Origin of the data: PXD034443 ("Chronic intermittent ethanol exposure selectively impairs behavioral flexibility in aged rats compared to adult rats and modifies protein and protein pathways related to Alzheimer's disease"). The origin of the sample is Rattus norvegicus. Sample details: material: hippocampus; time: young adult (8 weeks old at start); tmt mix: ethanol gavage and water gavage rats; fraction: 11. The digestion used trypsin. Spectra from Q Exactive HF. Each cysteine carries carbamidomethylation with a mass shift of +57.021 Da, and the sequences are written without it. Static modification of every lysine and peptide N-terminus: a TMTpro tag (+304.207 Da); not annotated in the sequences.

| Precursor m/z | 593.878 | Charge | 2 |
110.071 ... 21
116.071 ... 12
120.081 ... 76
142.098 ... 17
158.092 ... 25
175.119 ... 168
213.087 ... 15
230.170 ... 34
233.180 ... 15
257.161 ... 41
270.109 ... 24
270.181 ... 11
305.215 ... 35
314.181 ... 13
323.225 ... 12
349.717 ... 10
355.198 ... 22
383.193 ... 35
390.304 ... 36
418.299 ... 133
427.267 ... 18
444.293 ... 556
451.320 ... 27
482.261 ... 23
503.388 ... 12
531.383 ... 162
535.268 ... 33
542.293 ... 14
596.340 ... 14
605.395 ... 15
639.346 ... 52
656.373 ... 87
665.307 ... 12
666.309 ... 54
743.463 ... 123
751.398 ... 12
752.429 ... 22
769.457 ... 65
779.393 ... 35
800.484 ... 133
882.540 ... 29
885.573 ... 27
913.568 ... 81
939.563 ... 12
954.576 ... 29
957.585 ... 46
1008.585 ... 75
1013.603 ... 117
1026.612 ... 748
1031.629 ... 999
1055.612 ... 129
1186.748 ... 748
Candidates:
  LLPDGLVR, secure
Bond coverage: 6 of 7; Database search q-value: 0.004; Protein match: NBAS subunit of NRZ tethering complex (Nbas, F1M0U5); Position in protein: 109-116; Organism: Rattus norvegicus; Precursor neutral mass: 1185.741 Da; Specificity: one end was not made by the enzyme
What each peak is:
110.071 ... 21 = ?
116.071 ... 12 = ?
120.081 ... 76 = ?
142.098 ... 17 = ?
158.092 ... 25 = y1-NH3+
175.119 ... 168 = y1+
213.087 ... 15 = ?
230.170 ... 34 = ?
233.180 ... 15 = ?
257.161 ... 41 = y2-NH3+
270.109 ... 24 = int(PDG)
270.181 ... 11 = int(GLV)
305.215 ... 35 = cleaved tag
314.181 ... 13 = ?
323.225 ... 12 = ?
349.717 ... 10 = ?
355.198 ... 22 = ?
383.193 ... 35 = int(LPDG)
390.304 ... 36 = a1+
418.299 ... 133 = b1+
427.267 ... 18 = y4-NH3+
444.293 ... 556 = y4+
451.320 ... 27 = ?
482.261 ... 23 = int(PDGLV)
503.388 ... 12 = a2+
531.383 ... 162 = b2+
535.268 ... 33 = ?
542.293 ... 14 = y5-NH3+
596.340 ... 14 = ?
605.395 ... 15 = ?
639.346 ... 52 = y6-NH3+
656.373 ... 87 = y6+
665.307 ... 12 = ?
666.309 ... 54 = ?
743.463 ... 123 = b4+
751.398 ... 12 = ?
752.429 ... 22 = y7-NH3+
769.457 ... 65 = y7+
779.393 ... 35 = ?
800.484 ... 133 = b5+
882.540 ... 29 = ?
885.573 ... 27 = a6+
913.568 ... 81 = b6+
939.563 ... 12 = ?
954.576 ... 29 = ?
957.585 ... 46 = ?
1008.585 ... 75 = ?
1013.603 ... 117 = ?
1026.612 ... 748 = ?
1031.629 ... 999 = ?
1055.612 ... 129 = ?
1186.748 ... 748 = precursor+